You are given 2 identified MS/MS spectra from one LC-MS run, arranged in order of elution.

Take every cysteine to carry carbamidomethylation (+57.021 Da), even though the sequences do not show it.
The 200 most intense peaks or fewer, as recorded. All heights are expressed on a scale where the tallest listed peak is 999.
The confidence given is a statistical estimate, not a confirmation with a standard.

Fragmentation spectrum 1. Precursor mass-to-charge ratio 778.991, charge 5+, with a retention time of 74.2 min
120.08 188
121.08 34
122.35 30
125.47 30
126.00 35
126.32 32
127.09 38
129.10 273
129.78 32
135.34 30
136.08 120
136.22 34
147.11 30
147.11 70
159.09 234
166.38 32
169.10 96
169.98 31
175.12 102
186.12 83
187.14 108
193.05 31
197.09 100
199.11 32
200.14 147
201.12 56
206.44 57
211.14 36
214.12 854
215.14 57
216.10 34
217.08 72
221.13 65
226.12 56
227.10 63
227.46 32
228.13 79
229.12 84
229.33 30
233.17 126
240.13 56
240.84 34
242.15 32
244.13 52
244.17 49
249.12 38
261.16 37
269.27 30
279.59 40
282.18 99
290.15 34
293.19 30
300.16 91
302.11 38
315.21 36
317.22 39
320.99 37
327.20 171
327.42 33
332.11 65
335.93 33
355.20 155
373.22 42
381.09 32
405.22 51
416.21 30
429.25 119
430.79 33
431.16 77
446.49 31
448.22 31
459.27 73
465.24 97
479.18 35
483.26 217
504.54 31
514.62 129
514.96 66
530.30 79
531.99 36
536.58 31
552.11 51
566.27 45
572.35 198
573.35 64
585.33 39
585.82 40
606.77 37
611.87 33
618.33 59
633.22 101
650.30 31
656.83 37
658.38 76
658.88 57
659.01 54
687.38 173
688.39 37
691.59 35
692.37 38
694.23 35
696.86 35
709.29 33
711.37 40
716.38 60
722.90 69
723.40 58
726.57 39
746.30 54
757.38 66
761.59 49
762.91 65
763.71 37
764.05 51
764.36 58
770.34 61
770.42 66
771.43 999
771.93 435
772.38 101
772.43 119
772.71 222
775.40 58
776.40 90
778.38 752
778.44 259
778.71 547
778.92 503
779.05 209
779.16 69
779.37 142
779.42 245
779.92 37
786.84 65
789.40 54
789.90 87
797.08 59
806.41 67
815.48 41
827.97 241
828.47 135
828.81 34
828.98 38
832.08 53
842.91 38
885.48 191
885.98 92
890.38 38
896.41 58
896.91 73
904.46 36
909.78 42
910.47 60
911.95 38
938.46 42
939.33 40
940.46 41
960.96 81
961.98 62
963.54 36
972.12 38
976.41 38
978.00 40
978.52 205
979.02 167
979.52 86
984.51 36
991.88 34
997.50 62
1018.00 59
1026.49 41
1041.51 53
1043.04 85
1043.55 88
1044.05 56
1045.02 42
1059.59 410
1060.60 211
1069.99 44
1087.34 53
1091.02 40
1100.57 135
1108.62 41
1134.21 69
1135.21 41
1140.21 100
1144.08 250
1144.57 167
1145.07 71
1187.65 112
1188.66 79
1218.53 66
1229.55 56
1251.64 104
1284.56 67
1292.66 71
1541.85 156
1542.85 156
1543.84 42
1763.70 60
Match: VNLFTDFDKYM(ox)TISDEWDIPEKQPFKDLGNLR (prob. 99%)
Fragment ions: 120.08 F immonium, 121.08 F immonium 13C, 136.08 Y immonium, 159.09 W immonium, 175.12 y1, 186.12 a2, 187.14 int TI-28, 197.09 b2-17, 199.11 int PE-28, 200.14 int NL-28, 201.12 int IS, 211.14 int IP, 214.12 b2, 215.14 int TI, 217.08 int TD, 221.13 int FT-28, 226.12 int QP, 227.10 int PE, 228.13 int NL, 229.12 int DI, 233.17 int LF-28, 244.13 int DK, 249.12 int FT, 261.16 int LF, 302.11 int WD, 327.20 b3, 332.11 int SDE, 355.20 int PEK, 373.22 int PFK, 431.16 int DEW, 459.27 y4, 479.18 int TDFD, 483.26 int PEKQ, 514.62 y13^3, 514.96 y13^3 13C, 530.30 y9^2, 572.35 y5, 573.35 y5 13C, 585.33 y10-18^2, 585.82 y10-17^2, 658.38 y11^2, 658.88 y11^2 13C, 687.38 y6, 688.39 y6 13C, 722.90 y12^2, 723.40 y12^2 13C, 762.91 y13-17^2, 771.43 y13^2, 771.93 y13^2 13C, 772.43 y13^2 13C2, 815.48 y7, 827.97 y14^2, 828.47 y14^2 13C, 885.48 y15^2, 885.98 y15^2 13C, 978.52 y16^2, 979.02 y16^2 13C, 979.52 y16^2 13C2, 1043.04 y17^2, 1043.55 y17^2 13C, 1044.05 y17^2 13C2, 1059.59 y9, 1060.60 y9 13C, 1100.57 y18^2, 1144.08 y19^2, 1144.57 y19^2 13C, 1145.07 y19^2 13C2, 1187.65 y10, 1188.66 y10 13C, 1541.85 y13, 1542.85 y13 13C

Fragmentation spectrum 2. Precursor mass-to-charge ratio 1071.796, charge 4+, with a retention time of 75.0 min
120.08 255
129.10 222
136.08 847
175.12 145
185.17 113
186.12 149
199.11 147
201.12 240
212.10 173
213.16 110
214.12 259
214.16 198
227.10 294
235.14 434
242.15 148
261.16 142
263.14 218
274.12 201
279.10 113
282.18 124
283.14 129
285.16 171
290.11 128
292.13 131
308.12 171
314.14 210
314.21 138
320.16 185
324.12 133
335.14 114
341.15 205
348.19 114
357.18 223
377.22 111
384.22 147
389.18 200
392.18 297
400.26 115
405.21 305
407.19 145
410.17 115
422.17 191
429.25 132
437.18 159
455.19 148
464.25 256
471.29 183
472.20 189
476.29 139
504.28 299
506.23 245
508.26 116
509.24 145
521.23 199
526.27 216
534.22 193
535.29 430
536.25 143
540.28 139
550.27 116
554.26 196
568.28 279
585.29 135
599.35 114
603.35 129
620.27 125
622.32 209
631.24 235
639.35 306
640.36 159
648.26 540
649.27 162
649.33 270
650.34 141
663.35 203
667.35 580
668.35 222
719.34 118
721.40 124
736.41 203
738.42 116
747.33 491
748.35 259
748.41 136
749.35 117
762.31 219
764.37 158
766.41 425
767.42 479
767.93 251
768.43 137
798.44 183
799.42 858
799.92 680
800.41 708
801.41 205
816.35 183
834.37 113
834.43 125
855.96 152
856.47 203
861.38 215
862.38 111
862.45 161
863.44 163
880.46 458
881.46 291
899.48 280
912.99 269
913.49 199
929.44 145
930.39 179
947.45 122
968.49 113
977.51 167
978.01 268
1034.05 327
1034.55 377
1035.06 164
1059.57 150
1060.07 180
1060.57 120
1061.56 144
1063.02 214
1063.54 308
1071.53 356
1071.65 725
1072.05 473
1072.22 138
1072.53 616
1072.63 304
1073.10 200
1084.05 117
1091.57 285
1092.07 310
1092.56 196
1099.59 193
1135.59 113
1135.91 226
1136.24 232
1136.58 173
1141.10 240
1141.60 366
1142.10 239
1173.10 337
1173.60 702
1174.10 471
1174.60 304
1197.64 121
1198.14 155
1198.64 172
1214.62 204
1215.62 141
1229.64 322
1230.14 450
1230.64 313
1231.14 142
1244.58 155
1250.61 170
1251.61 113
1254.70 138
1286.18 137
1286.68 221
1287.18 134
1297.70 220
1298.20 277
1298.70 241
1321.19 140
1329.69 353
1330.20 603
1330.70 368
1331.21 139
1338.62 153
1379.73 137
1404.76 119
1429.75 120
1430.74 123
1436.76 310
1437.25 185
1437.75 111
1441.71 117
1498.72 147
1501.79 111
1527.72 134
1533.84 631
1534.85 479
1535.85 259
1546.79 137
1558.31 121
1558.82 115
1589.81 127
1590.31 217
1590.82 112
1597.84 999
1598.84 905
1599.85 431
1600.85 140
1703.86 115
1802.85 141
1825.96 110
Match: VYGSFLVNPESGYNVSLLYDLENLPASKDSIVHQAGM(ox)LK (prob. 99%)
Fragment ions: 120.08 F immonium, 129.10 y1-18, 136.08 Y immonium, 185.17 int LV-28, 186.12 int VN-28, 199.11 int PE-28, 201.12 int SL, 212.10 int NP, 213.16 int LV, 214.12 int VN, 227.10 int PE, 235.14 a2, 261.16 int FL, 263.14 b2, 274.12 int GSF-18, 279.10 int YD, 282.18 int LPA, 290.11 int YGS-18, 292.13 int GSF, 308.12 int YGS, 314.14 int PES, 314.21 int SLL, 320.16 b3, 335.14 int GYN, 341.15 int NPE, 348.19 int SFL, 357.18 int LEN, 384.22 int PASK, 389.18 b4-18, 392.18 int LYD, 400.26 y4-64, 405.21 int GSFL, 407.19 b4, 422.17 int SGYN, 455.19 int YGSF, 464.25 y4, 471.29 y5-64, 472.20 int DLEN, 526.27 a5, 534.22 int PESGY, 535.29 y5, 536.25 b5-18, 554.26 b5, 599.35 y6-64, 639.35 a6, 640.36 a6 13C, 648.26 int PESGYN, 649.27 int PESGYN 13C, 649.33 b6-18, 650.34 b6-18 13C, 663.35 y6, 667.35 b6, 668.35 b6 13C, 736.41 y7-64, 738.42 a7, 748.41 b7-18, 766.41 b7, 767.42 y15-64^2, 767.93 y15-64^2 13C, 768.43 y15-64^2 13C2, 799.42 y15^2, 799.92 y15^2 13C, 800.41 y7, 801.41 y7 13C, 855.96 y16^2, 856.47 y16^2 13C, 862.45 b8-18, 863.44 b8-17, 880.46 b8, 881.46 b8 13C, 899.48 y8, 912.99 y17^2, 913.49 y17^2 13C, 968.49 y18-18^2, 977.51 b9, 1034.05 y19^2, 1034.55 y19^2 13C, 1035.06 y19^2 13C2, 1059.57 y20-64^2, 1060.07 y20-64^2 13C, 1060.57 y20-64^2 13C2, 1091.57 y20^2, 1092.07 y20^2 13C, 1092.56 y20^2 13C2, 1099.59 y10, 1141.10 y21-64^2, 1141.60 y21-64^2 13C, 1142.10 y21-64^2 13C2, 1173.10 y21^2, 1173.60 y32^3, 1197.64 y22-64^2, 1198.14 y22-64^2 13C, 1198.64 y22-64^2 13C2, 1214.62 y11, 1215.62 y11 13C, 1229.64 y22^2, 1230.14 y22^2 13C, 1230.64 y22^2 13C2, 1231.14 y22^2 13C3, 1250.61 b12, 1251.61 b12 13C, 1286.18 y23^2, 1286.68 y23^2 13C, 1287.18 y23^2 13C2, 1297.70 y24-64^2, 1298.20 y24-64^2 13C, 1298.70 y24-64^2 13C2, 1321.19 y24-17^2, 1329.69 y24^2, 1330.20 y24^2 13C, 1330.70 y24^2 13C2, 1331.21 y24^2 13C3, 1429.75 y13, 1527.72 b14, 1533.84 y15-64, 1534.85 y15-64 13C, 1535.85 y15-64 13C2, 1589.81 y29^2, 1590.31 y29^2 13C, 1590.82 y29^2 13C2, 1597.84 y15, 1598.84 y15 13C, 1599.85 y15 13C2, 1600.85 y15 13C3

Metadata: Sample: Homo sapiens. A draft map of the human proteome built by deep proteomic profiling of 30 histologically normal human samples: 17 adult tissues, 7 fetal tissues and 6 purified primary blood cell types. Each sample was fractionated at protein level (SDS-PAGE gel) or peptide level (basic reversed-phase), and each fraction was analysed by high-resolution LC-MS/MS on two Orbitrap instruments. The sample: clinical group: histologically normal; time: adult; material: natural killer cells; extract: basic reversed-phase peptide fractionation; method: basic reversed-phase fractionation, LTQ Orbitrap Elite; fraction: 14. Digestion: trypsin. The data were collected using HCD fragmentation.